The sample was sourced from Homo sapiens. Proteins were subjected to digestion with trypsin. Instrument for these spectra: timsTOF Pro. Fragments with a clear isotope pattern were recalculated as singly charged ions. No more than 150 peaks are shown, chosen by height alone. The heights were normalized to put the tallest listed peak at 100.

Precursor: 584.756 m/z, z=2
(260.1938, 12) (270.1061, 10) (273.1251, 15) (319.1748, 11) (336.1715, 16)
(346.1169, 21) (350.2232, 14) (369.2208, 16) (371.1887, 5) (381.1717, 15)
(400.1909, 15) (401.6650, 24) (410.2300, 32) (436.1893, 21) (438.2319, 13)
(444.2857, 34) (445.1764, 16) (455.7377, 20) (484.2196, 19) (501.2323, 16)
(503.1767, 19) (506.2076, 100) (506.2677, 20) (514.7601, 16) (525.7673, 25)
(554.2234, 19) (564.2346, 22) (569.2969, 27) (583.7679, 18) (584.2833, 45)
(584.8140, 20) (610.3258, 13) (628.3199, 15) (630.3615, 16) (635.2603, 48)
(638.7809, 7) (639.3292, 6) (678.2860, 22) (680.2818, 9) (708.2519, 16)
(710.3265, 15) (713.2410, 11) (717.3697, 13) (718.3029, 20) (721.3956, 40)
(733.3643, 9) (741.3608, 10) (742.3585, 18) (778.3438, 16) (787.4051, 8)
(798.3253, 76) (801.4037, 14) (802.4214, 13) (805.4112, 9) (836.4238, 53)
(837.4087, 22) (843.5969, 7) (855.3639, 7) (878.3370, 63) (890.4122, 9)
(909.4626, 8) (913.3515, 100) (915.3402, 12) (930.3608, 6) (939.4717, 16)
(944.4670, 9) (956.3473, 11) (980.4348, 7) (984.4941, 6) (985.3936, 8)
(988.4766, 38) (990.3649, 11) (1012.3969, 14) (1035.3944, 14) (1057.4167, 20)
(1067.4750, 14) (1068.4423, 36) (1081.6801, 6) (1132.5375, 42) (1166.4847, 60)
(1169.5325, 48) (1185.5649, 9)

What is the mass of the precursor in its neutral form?
Computed: 1167.497 Da. Method: (m/z − 1.00728) × 2.

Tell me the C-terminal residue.
It is arginine (R).

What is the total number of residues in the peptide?
A total of 11 residues.

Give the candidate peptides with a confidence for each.
VGVDYEGGGC[Carbamidomethyl]R
Certainty: confident

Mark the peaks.
371.1887 b4, 506.2076 y5, 635.2603 y6, 798.3253 y7, 913.3515 y8, 1012.3969 y9

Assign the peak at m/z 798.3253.
The identity of the m/z 798.3253 peak is y7: the last 7 residues (YEGGGCR), charge 1+.

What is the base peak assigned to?
m/z 506.2076 is assigned as y5, that is, the last 5 residues (GGGCR), charge 1+.